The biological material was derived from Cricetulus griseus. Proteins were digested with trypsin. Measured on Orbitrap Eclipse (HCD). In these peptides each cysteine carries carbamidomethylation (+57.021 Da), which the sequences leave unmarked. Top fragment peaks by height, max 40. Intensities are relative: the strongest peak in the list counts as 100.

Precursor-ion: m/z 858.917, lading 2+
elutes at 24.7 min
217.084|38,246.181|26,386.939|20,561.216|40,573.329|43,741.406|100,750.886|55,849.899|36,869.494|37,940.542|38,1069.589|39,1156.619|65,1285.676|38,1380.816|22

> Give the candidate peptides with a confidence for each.
SESQESEAKPAPTEVK (confidence 0.99)

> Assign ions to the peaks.
y_2 = 246.181, y_5 = 573.329, y_7 = 741.406, y_8 = 869.494, y_9 = 940.542, y_10 = 1069.589, y_11 = 1156.619, y_12 = 1285.676, y_14++ = 750.886, b_2 = 217.084, b_5 = 561.216, precursor-H2O++ = 849.899

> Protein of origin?
Neural cell adhesion molecule 1 (Ncam1, A0A9J7FY26), residues 1091 to 1106; it is shared, with other genes numbering 1.

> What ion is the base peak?
Identity of m/z 741.406: y_7 - the last 7 residues (PAPTEVK), charge 1+.

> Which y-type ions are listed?
y2, y5, y7, y8, y9, y10, y11, y12 and y14.

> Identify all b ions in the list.
b2 and b5.